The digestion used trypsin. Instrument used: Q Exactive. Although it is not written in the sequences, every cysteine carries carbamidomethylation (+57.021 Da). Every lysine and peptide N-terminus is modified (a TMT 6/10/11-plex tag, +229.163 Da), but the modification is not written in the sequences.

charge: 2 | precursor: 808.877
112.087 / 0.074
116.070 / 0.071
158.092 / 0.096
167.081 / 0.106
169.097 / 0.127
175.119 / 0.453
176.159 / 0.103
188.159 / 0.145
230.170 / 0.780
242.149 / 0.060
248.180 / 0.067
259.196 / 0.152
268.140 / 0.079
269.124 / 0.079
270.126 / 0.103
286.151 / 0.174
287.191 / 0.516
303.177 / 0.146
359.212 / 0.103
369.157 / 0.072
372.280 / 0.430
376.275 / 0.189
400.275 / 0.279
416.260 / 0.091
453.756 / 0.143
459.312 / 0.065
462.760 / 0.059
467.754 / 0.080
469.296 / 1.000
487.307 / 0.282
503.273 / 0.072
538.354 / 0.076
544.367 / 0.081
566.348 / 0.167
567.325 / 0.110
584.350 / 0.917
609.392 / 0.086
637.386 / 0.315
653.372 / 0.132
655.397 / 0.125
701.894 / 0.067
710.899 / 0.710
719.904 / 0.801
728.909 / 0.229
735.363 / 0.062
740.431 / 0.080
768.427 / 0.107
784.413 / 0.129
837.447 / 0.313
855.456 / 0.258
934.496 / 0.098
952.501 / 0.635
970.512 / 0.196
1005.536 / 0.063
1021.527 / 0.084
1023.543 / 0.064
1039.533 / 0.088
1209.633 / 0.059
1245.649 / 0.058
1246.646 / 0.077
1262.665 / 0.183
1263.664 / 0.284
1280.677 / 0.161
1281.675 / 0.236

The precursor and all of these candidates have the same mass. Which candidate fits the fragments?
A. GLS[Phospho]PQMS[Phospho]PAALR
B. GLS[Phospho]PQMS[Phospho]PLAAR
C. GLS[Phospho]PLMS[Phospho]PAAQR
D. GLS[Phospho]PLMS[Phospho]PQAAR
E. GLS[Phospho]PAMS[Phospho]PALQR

GLS[Phospho]PAMS[Phospho]PALQR, listed as E.

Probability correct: 0.99
Marked peaks:
469.30,b_3-H3PO4
584.35,y_5
230.17,cleaved tag
952.50,y_9-H3PO4
287.19,b_1
175.12,y_1
372.28,a_2
637.39,b_5-H3PO4
400.28,b_2
855.46,y_8-H3PO4
286.15,y_2-NH3
566.35,b_4-H3PO4
259.20,a_1
303.18,y_2
653.37,y_6-H3PO4
784.41,y_7-H3PO4
169.10,int PA
567.33,y_5-NH3
768.43,b_6-H3PO4
158.09,y_1-NH3
416.26,y_3
112.09,immonium R-NH3
735.36,b_5
242.15,int LQ